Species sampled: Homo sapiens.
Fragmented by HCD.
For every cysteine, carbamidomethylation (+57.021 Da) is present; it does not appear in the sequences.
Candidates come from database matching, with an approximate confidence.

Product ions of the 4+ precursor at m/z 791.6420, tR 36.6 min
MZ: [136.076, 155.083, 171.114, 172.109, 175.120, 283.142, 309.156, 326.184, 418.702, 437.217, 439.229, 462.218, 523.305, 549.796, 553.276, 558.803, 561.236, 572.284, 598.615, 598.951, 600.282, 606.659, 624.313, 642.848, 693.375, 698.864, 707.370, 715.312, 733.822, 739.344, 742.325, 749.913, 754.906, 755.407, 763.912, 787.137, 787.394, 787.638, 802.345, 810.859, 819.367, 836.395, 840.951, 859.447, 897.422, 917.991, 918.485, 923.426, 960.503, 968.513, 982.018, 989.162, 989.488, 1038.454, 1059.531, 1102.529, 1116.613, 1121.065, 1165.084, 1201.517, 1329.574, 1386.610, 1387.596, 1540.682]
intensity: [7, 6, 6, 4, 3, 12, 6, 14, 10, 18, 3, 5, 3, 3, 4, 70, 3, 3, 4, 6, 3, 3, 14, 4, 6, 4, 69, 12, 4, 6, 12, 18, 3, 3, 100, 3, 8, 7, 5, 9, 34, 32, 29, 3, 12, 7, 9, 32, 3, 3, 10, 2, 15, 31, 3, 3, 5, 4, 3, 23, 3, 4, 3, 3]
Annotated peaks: 136.08 -> immonium Y; 155.08 -> int PG; 175.12 -> y1; 283.14 -> int PGQ; 309.16 -> int PGPG; 418.70 -> y7^2+; 437.22 -> int PGPGQ; 439.23 -> y3; 462.22 -> y8^2+; 523.31 -> b5; 549.80 -> b10-18^2+; 553.28 -> y4; 558.80 -> b10^2+; 561.24 -> int PGQYD; 600.28 -> int PGPGQY; 624.31 -> y5; 642.85 -> b12^2+; 698.86 -> b13-17^2+; 707.37 -> b13^2+; 733.82 -> y13-17^2+; 739.34 -> y6; 742.33 -> y13^2+; 754.91 -> b14-18^2+; 755.41 -> b14-17^2+; 763.91 -> b14^2+; 787.14 -> p-18^4+; 787.39 -> p-18^4+ isotope; 787.64 -> p-18^4+ 2nd isotope; 810.86 -> y15-17^2+; 819.37 -> y15^2+; 836.40 -> y7; 840.95 -> b16^2+; 917.99 -> b18^2+; 918.49 -> b18^2+ isotope; 923.43 -> y8; 982.02 -> b19^2+; 1038.45 -> y9; 1121.07 -> b21^2+; 1201.52 -> y10; 1329.57 -> y11; 1386.61 -> y12; 1540.68 -> y14
Peptide: RTPPARPPQDPAEIPGPGQYDSPDANTYR
Confidence: 0.99
Chemical formula: C137H207N41O46; Calculated monoisotopic mass: 3162.5119 Da; Share of listed intensity explained: 82%; Backbone bonds with an ion: 18 of 28; Taxon: Homo sapiens